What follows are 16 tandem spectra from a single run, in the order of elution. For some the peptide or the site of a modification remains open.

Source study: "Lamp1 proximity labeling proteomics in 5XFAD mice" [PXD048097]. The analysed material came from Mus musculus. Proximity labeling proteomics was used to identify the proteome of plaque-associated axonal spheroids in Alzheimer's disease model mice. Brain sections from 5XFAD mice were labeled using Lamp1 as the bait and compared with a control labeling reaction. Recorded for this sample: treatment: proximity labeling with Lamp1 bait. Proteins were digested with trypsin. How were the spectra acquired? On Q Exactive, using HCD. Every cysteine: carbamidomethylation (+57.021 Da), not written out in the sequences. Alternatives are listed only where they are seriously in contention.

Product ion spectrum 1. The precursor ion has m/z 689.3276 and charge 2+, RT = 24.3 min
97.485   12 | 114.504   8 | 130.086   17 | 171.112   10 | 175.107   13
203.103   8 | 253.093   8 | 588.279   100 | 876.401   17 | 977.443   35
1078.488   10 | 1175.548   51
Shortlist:
- TTPTTAEEDKER (prob. 0.90)
Elemental formula: C55H92N16O25
Residues the ladder does not order: A6-R12
Ions assigned: [(175.107, "a2"), (203.103, "b2"), (588.279, "y10 2+"), (876.401, "y7"), (977.443, "y8"), (1078.488, "y9"), (1175.548, "y10")]

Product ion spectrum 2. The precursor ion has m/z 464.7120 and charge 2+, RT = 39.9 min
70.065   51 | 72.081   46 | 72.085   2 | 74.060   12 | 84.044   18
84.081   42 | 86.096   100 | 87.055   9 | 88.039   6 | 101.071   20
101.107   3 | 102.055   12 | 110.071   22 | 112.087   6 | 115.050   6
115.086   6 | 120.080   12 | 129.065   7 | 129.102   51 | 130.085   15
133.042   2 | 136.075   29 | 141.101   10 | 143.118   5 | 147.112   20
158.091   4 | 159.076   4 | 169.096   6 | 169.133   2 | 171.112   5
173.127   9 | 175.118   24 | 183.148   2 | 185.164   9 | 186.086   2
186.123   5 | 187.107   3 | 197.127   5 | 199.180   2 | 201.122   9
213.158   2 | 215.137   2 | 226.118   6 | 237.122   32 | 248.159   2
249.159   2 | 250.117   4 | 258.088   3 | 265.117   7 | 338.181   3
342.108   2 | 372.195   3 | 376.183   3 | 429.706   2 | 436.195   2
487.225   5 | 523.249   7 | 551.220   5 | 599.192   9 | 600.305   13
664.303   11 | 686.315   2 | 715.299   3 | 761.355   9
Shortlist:
- GGQYFNDK (prob. 0.80)
- TYLDM[+15.9949]NR (prob. 0.15)
Ions assigned, assuming the first: [(84.044, "immonium Q-NH3"), (84.081, "immonium K-NH3"), (87.055, "a2"), (88.039, "immonium D"), (101.071, "immonium Q"), (101.107, "immonium K"), (115.050, "b2"), (120.080, "immonium F"), (129.102, "y1-H2O"), (130.085, "y1-NH3"), (136.075, "immonium Y"), (147.112, "y1"), (376.183, "y3"), (436.195, "y7 2+"), (523.249, "y4"), (686.315, "y5")]

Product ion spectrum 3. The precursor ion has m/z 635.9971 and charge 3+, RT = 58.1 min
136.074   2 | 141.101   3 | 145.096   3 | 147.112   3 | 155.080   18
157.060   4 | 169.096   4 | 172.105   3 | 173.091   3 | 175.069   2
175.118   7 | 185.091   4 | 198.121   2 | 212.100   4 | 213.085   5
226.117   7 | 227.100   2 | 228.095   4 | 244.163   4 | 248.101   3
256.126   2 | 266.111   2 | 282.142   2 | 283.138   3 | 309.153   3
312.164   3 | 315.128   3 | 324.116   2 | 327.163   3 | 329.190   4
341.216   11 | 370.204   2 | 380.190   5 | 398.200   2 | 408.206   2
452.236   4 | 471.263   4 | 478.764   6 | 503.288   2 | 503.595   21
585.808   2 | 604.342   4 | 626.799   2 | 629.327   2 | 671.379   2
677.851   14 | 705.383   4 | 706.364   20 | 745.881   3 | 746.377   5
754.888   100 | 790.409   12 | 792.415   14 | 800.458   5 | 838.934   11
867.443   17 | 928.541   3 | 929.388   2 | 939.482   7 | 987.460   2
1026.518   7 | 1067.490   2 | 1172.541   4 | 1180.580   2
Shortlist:
- ATGPAPGPSVDRETVAAPGR (prob. 0.99)
Elemental formula: C80H132N26O28
Residues the ladder does not order: A1-T2, V10-D11, R12-E13, T14-V15, P18-G19
Ions assigned: [(141.101, "int PA-CO"), (145.096, "a2"), (155.080, "b2-H2O"), (169.096, "int PA"), (173.091, "b2"), (175.118, "y1"), (185.091, "int PS"), (212.100, "b3-H2O"), (226.117, "int GPA"), (256.126, "int TGP"), (309.153, "b4-H2O"), (312.164, "y3-NH3"), (327.163, "b4"), (329.190, "y3"), (370.204, "a5"), (380.190, "b5-H2O"), (398.200, "b5"), (471.263, "y5"), (478.764, "y9 2+"), (585.808, "y11 2+"), (629.327, "y12 2+"), (671.379, "y7"), (677.851, "y13 2+"), (706.364, "y14 2+"), (745.881, "y15-H2O 2+"), (746.377, "y15-NH3 2+"), (754.888, "y15 2+"), (790.409, "y16 2+"), (838.934, "y17 2+"), (867.443, "y18 2+")]
Further peaks fit a co-eluting peptide: SSASFSTTAVSAR/2 at m/z 636.31, with b2 175.069, y5 503.288, y7 705.383, y8 792.415, y9 939.482, y10 1026.518

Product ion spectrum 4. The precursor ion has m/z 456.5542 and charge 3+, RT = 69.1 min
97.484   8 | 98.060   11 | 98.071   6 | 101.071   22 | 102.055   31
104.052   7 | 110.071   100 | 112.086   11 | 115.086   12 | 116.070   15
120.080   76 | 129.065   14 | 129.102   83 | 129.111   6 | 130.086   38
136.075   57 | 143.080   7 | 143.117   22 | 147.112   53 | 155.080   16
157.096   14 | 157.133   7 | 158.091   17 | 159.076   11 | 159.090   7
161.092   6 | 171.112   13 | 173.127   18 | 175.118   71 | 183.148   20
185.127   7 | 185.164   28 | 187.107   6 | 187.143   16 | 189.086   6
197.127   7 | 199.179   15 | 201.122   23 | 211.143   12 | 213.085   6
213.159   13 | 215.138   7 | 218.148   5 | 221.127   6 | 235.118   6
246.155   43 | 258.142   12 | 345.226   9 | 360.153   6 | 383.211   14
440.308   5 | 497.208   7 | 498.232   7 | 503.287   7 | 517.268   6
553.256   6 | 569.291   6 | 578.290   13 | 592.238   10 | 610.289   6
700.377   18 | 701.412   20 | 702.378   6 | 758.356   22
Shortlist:
- HPDFLPYDHAR (prob. 0.99)
Elemental formula: C63H86N18O17
Residues the ladder does not order: H1-P2, D3-F4, P6-Y7
Ions assigned: [(110.071, "immonium H"), (112.086, "immonium R-NH3"), (120.080, "immonium F"), (136.075, "immonium Y"), (158.091, "y1-NH3"), (175.118, "y1"), (235.118, "b2"), (246.155, "y2"), (360.153, "int PDF"), (383.211, "y3"), (497.208, "b4"), (498.232, "y4"), (610.289, "b5"), (758.356, "y6")]

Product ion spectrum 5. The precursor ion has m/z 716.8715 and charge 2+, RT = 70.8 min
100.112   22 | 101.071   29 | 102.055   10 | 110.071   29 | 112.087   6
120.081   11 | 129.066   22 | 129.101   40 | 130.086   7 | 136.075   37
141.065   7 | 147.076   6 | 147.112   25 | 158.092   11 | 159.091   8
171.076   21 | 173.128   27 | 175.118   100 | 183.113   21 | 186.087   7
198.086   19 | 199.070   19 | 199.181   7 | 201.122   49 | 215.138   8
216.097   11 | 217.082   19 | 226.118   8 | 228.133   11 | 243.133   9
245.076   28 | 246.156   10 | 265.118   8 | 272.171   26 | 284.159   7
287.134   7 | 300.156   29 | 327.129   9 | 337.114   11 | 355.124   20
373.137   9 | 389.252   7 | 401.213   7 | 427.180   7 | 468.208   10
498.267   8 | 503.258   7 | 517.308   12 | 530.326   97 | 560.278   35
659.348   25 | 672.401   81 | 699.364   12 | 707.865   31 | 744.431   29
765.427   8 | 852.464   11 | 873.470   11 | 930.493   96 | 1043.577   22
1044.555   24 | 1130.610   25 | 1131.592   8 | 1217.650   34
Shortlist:
- QSSSLGEQVQTLR (prob. 0.99)
Elemental formula: C58H101N19O23
Residues the ladder does not order: Q1-S2, Q8-V9, T11-L12
Ions assigned: [(101.071, "a1"), (102.055, "immonium E"), (112.087, "immonium R-NH3"), (158.092, "y1-NH3"), (175.118, "y1"), (198.086, "b2-H2O"), (199.070, "b2-NH3"), (216.097, "b2"), (300.156, "int LGE"), (373.137, "b4-NH3"), (389.252, "y3"), (517.308, "y4"), (707.865, "parent-H2O 2+"), (744.431, "y6"), (873.470, "y7"), (930.493, "y8"), (1043.577, "y9"), (1130.610, "y10"), (1217.650, "y11")]

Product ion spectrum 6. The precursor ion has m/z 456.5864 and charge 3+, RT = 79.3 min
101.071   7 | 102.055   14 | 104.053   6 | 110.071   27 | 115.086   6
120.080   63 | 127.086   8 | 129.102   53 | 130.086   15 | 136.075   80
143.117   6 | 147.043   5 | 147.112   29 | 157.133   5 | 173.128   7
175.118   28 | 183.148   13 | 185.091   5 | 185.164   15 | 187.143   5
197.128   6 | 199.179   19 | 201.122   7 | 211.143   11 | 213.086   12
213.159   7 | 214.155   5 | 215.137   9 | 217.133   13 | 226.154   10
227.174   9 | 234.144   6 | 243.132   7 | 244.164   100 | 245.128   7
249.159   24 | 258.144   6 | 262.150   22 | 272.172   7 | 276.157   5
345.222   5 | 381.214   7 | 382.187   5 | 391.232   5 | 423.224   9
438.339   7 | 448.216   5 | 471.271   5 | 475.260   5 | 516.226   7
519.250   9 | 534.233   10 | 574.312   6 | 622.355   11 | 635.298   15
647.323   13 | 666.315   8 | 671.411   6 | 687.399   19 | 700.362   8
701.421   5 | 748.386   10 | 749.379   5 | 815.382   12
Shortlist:
- AKPLPDVLEEEK (prob. 0.90)
Elemental formula: C61H102N14O21
Residues the ladder does not order: A1-D6
Ions assigned: [(102.055, "immonium E"), (129.102, "y1-H2O"), (130.086, "y1-NH3"), (147.112, "y1"), (197.128, "b4-NH3 2+"), (258.144, "y2-H2O"), (276.157, "y2"), (516.226, "y4-H2O"), (534.233, "y4"), (622.355, "b6"), (647.323, "y5")]

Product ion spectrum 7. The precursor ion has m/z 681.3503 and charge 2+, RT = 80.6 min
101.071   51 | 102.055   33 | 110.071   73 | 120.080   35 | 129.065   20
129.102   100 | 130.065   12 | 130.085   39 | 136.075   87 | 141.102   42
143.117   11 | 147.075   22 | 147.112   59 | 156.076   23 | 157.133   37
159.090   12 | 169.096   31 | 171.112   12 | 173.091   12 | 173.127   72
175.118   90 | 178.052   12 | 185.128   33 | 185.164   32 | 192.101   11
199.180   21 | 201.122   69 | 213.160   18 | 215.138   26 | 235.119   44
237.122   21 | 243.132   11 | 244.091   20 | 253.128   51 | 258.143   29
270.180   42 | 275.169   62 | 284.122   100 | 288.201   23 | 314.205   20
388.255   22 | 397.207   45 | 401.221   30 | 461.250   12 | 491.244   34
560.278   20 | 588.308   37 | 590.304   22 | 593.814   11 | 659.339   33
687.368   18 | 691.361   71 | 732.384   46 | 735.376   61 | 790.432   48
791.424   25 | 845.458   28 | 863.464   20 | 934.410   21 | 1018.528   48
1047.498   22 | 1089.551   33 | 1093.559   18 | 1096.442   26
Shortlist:
- SSPADLVTVTDQK via the M+1 peak (prob. 0.90)
Elemental formula: C57H97N15O23
Residues the ladder does not order: D5-L6, T10-D11
Ions assigned: [(101.071, "immonium Q"), (129.102, "y1-H2O"), (130.085, "y1-NH3"), (147.075, "a2"), (147.112, "y1"), (258.143, "y2-NH3"), (275.169, "y2"), (491.244, "y4"), (590.304, "y5"), (593.814, "y11 2+"), (691.361, "y6"), (790.432, "y7"), (1018.528, "y9"), (1089.551, "y10")]

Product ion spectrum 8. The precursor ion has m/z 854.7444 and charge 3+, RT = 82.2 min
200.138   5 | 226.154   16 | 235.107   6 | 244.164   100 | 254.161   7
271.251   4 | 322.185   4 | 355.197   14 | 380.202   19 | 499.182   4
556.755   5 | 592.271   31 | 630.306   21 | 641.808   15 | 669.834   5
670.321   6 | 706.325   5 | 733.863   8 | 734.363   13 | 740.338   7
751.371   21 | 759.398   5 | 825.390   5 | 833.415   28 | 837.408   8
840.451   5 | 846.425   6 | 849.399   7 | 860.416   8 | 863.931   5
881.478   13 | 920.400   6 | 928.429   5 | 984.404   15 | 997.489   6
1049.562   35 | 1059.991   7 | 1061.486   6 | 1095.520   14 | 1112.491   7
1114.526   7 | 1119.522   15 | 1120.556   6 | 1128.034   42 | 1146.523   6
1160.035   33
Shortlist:
- RPRPHDEELEIEM[+15.9949]AAEAQAEPK (prob. 0.90)
Elemental formula: C107H172N32O39S
Residues the ladder does not order: R1-P2, R3-D6, E7-E10, I11-E12, M13-A14, A15-Q18, P21-K22
Ions assigned: [(226.154, "y2-H2O"), (244.164, "y2"), (254.161, "b2"), (355.197, "y3-H2O"), (380.202, "b6 2+"), (630.306, "b10 2+"), (751.371, "b12 2+"), (759.398, "b6"), (833.415, "parent-CH4SO 3+"), (860.416, "b14 2+"), (997.489, "y10-CH4SO"), (1059.991, "b18 2+"), (1061.486, "y10"), (1095.520, "b19 2+"), (1146.523, "y20-NH3 2+"), (1160.035, "b20 2+")]

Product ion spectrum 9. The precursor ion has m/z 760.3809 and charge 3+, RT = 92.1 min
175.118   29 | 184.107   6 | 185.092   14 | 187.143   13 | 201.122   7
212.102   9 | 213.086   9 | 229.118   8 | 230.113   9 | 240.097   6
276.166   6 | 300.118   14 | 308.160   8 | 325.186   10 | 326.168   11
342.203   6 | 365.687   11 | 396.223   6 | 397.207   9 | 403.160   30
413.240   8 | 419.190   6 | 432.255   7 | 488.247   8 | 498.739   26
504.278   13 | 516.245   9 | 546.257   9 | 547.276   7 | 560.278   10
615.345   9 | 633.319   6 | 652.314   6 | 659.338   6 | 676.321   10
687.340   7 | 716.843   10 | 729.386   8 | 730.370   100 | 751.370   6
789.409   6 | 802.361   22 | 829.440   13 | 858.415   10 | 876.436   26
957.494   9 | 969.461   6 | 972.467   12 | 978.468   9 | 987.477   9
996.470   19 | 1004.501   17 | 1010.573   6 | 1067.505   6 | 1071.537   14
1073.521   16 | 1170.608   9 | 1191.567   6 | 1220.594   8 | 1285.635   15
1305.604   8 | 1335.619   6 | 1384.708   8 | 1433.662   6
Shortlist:
- QTLAATDGHVDVNQVPETLDR (prob. 0.99)
Elemental formula: C95H155N29O36
Residues the ladder does not order: Q1-T2, L3-H9, T18-D20
Ions assigned: [(175.118, "y1"), (201.122, "int LD-CO"), (212.102, "b2-H2O"), (213.086, "b2-NH3"), (229.118, "int LD"), (230.113, "b2"), (308.160, "y5-H2O 2+"), (325.186, "b3-H2O"), (326.168, "b3-NH3"), (365.687, "y6 2+"), (396.223, "b4-H2O"), (397.207, "b4-NH3"), (504.278, "y4"), (546.257, "b11-H2O 2+"), (633.319, "y5"), (716.843, "b14-H2O 2+"), (730.370, "y6"), (829.440, "y7"), (957.494, "y8"), (1071.537, "y9"), (1170.608, "y10"), (1191.567, "b12-NH3"), (1285.635, "y11"), (1305.604, "b13-NH3"), (1384.708, "y12"), (1433.662, "b14-NH3")]
Further peaks fit a co-eluting peptide: SPDFTNENPLETR/2 at m/z 760.35, with b2 185.092, y2 276.166, b3 300.118, y5 615.345, y6 729.386, y8 972.467, y9 1073.521, y10 1220.594, y11 1335.619

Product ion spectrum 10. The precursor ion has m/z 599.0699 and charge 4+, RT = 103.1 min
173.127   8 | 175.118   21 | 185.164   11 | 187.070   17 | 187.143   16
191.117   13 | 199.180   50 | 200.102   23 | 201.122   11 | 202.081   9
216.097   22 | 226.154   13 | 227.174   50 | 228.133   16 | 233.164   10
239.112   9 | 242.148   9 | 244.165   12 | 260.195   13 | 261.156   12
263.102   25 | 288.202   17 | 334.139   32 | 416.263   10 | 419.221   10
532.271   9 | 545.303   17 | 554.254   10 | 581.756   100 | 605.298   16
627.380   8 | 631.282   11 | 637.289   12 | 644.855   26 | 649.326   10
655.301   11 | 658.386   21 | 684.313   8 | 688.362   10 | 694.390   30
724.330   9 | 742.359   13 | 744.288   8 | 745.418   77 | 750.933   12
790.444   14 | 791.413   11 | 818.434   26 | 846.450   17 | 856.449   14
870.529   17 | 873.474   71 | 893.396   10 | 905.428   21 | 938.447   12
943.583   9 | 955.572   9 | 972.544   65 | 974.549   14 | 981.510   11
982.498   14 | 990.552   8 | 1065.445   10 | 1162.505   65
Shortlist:
- YKQETDQLVSNLKEENTLLK (prob. 0.90)
Elemental formula: C104H173N27O37
Residues the ladder does not order: Y1-Q7, S10-L12, E14-T17, L19-K20
Ions assigned: [(187.143, "y3 2+"), (260.195, "y2"), (644.855, "y11 2+"), (694.390, "y12 2+"), (750.933, "y13 2+"), (846.450, "y7"), (893.396, "b7"), (974.549, "y8")]
Further peaks fit a co-eluting peptide: AGAFDAVPCYHWSAGGK/3 at m/z 598.61, with b3 200.102, y3 261.156, y5 419.221, y6 605.298, y7 742.359, y8 905.428, y9 1065.445, y10 1162.505

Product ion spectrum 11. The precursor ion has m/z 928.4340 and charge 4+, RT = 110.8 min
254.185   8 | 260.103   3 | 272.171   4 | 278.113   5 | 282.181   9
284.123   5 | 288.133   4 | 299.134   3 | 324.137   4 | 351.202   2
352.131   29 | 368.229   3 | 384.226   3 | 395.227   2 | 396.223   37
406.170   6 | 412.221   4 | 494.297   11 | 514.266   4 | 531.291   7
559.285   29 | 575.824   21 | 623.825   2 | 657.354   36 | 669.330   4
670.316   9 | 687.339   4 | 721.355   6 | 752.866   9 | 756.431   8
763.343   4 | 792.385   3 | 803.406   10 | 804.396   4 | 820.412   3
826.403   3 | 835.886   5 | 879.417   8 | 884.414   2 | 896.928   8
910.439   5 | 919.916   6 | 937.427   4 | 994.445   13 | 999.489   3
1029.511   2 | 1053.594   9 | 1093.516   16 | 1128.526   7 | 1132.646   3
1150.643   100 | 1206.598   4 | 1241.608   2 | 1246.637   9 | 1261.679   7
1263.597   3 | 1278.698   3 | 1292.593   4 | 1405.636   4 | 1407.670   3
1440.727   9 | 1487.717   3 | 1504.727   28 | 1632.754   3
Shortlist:
- VSAETQASQPEGPGTGPM[+15.9949]EEGHEAAPEFTFHVEIK (prob. 0.60)
Ions assigned: [(623.825, "y10 2+"), (669.330, "b7-H2O"), (670.316, "b7-NH3"), (687.339, "b7"), (884.414, "b9-H2O"), (999.489, "b10"), (1128.526, "b11"), (1246.637, "y10"), (1263.597, "y23 2+")]

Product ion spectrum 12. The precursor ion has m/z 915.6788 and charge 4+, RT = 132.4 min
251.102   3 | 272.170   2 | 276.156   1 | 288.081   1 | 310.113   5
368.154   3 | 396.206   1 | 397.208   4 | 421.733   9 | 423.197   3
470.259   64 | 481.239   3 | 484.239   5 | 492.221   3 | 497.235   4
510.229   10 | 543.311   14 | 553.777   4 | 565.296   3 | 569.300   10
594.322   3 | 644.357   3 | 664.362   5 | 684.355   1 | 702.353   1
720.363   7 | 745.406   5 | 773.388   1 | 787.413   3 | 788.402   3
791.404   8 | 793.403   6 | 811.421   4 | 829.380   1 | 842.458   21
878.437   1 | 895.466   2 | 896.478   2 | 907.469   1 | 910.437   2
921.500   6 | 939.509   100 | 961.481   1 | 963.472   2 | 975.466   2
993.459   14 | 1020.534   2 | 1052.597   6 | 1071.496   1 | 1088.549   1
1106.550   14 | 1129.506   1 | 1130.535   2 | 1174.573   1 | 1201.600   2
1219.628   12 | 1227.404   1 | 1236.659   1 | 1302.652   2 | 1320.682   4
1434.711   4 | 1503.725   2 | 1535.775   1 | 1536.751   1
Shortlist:
- GHDLSPLASDILTNTSGSM[+15.9949]DEGDDYLPPTTPAVEK (prob. 0.99)
Elemental formula: C155H243N39O61S
Residues the ladder does not order: G1-D3, P6-L7, S16-Y25, P31-V33, E34-K35
Ions assigned: [(276.156, "y2"), (288.081, "int GDD"), (310.113, "b3"), (396.206, "b8 2+"), (397.208, "int PPTT"), (421.733, "y8 2+"), (423.197, "b4"), (470.259, "y9 2+"), (484.239, "int PLASD"), (492.221, "b5-H2O"), (497.235, "b10 2+"), (510.229, "b5"), (543.311, "y5"), (553.777, "b11 2+"), (565.296, "int PPTTPA"), (644.357, "y6"), (702.353, "b7-H2O"), (720.363, "b7"), (745.406, "y7"), (773.388, "b8-H2O"), (791.404, "b8"), (842.458, "y8"), (878.437, "b9"), (921.500, "y9-H2O"), (939.509, "y9"), (993.459, "b10"), (1052.597, "y10"), (1088.549, "b11-H2O"), (1106.550, "b11"), (1201.600, "b12-H2O"), (1219.628, "b12"), (1302.652, "b13-H2O"), (1320.682, "b13"), (1434.711, "b14"), (1535.775, "b15")]

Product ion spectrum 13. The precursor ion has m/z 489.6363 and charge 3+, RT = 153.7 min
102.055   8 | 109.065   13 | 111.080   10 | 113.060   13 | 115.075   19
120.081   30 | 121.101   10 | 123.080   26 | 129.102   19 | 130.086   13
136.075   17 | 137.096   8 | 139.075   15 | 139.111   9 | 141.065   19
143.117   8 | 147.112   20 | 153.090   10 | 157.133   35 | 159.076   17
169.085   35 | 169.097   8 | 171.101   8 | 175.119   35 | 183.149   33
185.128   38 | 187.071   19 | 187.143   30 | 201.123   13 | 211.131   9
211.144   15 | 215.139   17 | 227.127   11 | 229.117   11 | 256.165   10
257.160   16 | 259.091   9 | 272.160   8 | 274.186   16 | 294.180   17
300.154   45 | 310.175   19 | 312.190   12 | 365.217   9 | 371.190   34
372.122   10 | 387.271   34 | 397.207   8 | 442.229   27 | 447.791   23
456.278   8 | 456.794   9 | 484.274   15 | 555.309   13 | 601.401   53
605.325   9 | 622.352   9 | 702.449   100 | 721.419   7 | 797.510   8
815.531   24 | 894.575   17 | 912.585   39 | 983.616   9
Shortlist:
- ADIAIAPLTITLVR (prob. 0.99)
Elemental formula: C67H119N17O19
Residues the ladder does not order: A1-D2, I10-T11
Ions assigned: [(157.133, "int IA-CO"), (159.076, "a2"), (169.097, "int AP"), (175.119, "y1"), (183.149, "int PL-CO"), (185.128, "int IA"), (187.071, "b2"), (187.143, "int LT-CO"), (201.123, "int DI-CO"), (211.144, "int PL"), (215.139, "int LT"), (229.117, "int DI"), (256.165, "int AIA"), (257.160, "y2-NH3"), (272.160, "a3"), (274.186, "y2"), (294.180, "int PLT-H2O"), (300.154, "b3"), (312.190, "int PLT"), (371.190, "b4"), (387.271, "y3"), (447.791, "y8-H2O 2+"), (456.278, "a5"), (456.794, "y8 2+"), (484.274, "b5"), (555.309, "b6"), (601.401, "y5"), (702.449, "y6"), (815.531, "y7"), (894.575, "y8-H2O"), (912.585, "y8"), (983.616, "y9")]

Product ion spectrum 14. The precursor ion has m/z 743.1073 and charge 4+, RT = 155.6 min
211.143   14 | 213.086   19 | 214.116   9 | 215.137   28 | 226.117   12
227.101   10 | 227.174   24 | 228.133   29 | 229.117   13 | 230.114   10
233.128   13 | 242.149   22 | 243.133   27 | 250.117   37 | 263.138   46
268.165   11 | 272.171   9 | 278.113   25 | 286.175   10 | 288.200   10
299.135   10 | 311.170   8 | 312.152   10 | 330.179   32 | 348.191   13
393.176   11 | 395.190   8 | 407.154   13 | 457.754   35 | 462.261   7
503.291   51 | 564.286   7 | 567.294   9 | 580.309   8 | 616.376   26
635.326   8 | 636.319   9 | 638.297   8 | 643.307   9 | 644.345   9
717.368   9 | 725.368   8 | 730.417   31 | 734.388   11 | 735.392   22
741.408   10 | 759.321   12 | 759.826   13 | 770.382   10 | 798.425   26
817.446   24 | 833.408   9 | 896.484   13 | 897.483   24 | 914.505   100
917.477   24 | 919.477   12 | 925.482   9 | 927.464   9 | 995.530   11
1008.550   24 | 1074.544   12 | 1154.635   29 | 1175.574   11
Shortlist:
- NYEFM[+15.9949]WNPHLGYILTCPSNLGTGLR (prob. 0.90)
Elemental formula: C134H197N35O38S2
Residues the ladder does not order: N1-Y2, F4-L14, G21-G23, L24-R25
Ions assigned: [(250.117, "a2"), (278.113, "b2"), (288.200, "y2"), (299.135, "int PSN"), (407.154, "b3"), (457.754, "y9 2+"), (503.291, "y5"), (616.376, "y6"), (636.319, "y12-NH3 2+"), (730.417, "y7"), (817.446, "y8"), (896.484, "y9-H2O"), (897.483, "y9-NH3"), (914.505, "y9"), (1074.544, "y10"), (1175.574, "y11")]

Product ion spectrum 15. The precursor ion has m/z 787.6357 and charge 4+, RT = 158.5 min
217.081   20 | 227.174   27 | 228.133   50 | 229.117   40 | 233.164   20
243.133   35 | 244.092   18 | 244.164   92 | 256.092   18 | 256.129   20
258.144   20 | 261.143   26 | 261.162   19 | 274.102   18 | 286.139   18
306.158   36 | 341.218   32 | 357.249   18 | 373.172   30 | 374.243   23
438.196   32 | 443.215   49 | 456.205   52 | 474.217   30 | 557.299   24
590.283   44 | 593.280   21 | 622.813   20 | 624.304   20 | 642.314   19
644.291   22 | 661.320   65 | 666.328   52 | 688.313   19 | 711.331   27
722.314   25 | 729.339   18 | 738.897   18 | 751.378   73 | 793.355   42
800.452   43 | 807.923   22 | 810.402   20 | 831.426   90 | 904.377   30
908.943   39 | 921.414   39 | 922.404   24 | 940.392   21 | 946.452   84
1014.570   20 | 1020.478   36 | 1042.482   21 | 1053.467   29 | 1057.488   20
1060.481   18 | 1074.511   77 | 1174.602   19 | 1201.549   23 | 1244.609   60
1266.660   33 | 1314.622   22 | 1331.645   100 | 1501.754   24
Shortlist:
- EGSLSPASVSSDTLSDLGISGLQDGLAFHMR (prob. 0.99)
Elemental formula: C133H215N37O49S
Residues the ladder does not order: E1-S3, L4-S5, P6-A7, V9-L14, S15-D16, G18-I19, G21-L22, G25-L26, M30-R31
Ions assigned: [(217.081, "int DT"), (229.117, "int DL"), (244.092, "int QD"), (256.092, "b3-H2O"), (256.129, "int SPA"), (258.144, "int GSL"), (274.102, "b3"), (286.139, "int DLG"), (306.158, "y2"), (373.172, "int SDLG"), (443.215, "y3"), (456.205, "b5-H2O"), (474.217, "b5"), (590.283, "y4"), (622.813, "y11 2+"), (642.314, "b7"), (644.291, "y5-NH3"), (661.320, "y5"), (666.328, "y12 2+"), (711.331, "b8-H2O"), (729.339, "b8"), (751.378, "y14 2+"), (807.923, "y15 2+"), (810.402, "b9-H2O"), (831.426, "y7"), (908.943, "y17 2+"), (946.452, "y8"), (1057.488, "y9-NH3"), (1074.511, "y9"), (1244.609, "y11"), (1314.622, "y12-NH3"), (1501.754, "y14")]

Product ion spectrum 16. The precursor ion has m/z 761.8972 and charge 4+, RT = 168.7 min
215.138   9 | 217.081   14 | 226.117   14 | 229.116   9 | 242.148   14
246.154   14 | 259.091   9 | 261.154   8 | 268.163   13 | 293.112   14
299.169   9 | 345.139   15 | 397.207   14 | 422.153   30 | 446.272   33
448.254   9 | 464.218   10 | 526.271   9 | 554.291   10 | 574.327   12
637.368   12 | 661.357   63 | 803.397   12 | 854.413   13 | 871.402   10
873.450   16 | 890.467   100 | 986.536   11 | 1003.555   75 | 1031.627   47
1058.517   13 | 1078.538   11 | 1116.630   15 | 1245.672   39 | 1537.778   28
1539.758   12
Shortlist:
- ASQPVAESTPAGLGAAVYEEILQTSQSIAR (prob. 0.90)
Elemental formula: C131H214N36O47
Residues the ladder does not order: A1-A6, E7-T9, P10-V17, Y18-E19, Q23-T24, S27-I28, A29-R30
Ions assigned: [(217.081, "int ES"), (226.117, "int QP"), (242.148, "int LQ"), (246.154, "y2"), (259.091, "int EE"), (268.163, "int PVA"), (293.112, "int YE"), (299.169, "int AGLG"), (397.207, "int PVAE"), (422.153, "int YEE"), (446.272, "y4"), (554.291, "b6"), (574.327, "y5"), (661.357, "y6"), (871.402, "b9"), (873.450, "y8-NH3"), (890.467, "y8"), (986.536, "y9-NH3"), (1003.555, "y9"), (1116.630, "y10"), (1245.672, "y11"), (1537.778, "y13")]